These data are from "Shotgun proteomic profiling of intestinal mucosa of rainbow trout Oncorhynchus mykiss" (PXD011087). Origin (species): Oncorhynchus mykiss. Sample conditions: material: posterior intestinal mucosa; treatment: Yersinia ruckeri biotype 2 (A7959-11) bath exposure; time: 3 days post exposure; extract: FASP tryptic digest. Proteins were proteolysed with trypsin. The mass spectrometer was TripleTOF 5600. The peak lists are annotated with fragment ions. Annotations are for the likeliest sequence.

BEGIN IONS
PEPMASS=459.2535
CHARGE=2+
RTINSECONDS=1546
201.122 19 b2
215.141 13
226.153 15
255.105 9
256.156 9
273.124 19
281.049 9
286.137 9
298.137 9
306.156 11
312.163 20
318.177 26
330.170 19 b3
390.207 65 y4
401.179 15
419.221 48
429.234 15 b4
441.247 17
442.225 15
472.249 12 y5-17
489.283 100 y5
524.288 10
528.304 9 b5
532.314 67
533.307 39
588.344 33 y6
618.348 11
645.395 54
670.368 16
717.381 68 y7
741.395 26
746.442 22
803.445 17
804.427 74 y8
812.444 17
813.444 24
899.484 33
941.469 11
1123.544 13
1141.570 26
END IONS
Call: LSEVVGTGR
Match confidence: very high, 98%
Runners-up: none found
Modifications: none; Explained intensity: 40%; Observed mass: 916.492 Da; Order not fixed by the main ion series: G6-R9